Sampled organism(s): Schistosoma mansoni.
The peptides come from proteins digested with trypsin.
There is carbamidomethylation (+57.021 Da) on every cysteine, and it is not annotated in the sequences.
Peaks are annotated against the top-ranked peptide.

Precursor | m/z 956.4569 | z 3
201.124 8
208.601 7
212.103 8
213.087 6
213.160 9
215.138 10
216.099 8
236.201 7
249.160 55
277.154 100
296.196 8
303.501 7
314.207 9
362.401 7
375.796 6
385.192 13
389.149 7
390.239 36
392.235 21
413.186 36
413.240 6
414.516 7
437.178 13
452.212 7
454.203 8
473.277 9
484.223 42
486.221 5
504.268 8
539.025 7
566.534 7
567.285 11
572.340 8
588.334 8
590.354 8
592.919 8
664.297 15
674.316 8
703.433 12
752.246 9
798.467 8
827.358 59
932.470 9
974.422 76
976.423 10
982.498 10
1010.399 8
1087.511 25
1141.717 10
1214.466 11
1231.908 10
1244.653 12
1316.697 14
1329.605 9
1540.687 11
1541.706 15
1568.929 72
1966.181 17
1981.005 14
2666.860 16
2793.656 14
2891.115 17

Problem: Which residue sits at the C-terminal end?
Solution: K, that is, lysine.

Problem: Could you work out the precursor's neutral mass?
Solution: Neutral mass: 2866.349 Da; formula: (m/z − 1.00728) × 3.

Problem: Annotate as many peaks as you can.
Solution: [(504.268, "y4"), (664.297, "y5 +C"), (827.358, "y6 +Y"), (974.422, "y7 +F"), (1087.511, "y8 +L"), (1329.605, "y10 +NQ"), (1540.687, "y12 +PN"), (277.154, "b2 +YL"), (390.239, "b3 +L"), (590.354, "b5 +VT"), (703.433, "b6 +L"), (572.340, "b5-H2O"), (249.160, "a2"), (201.124, "internal VT"), (212.103, "internal PN"), (213.160, "internal LV"), (215.138, "internal TL"), (296.196, "internal LVT-H2O"), (314.207, "internal LVT"), (389.149, "internal CDL"), (454.203, "internal PNNQ"), (567.285, "internal PNNQL")]

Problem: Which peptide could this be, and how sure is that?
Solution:
- YLLVTLYDGCEPNNQLFYCDLEK	good, 90%

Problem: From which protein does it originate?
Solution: Prolyl endopeptidase (W8GKU3), residues 248 to 270.

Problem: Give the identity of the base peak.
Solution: Identity of m/z 277.154: b2 - the first 2 residues (YL), charge 1+.

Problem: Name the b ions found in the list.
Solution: b2, b3, b5 and b6.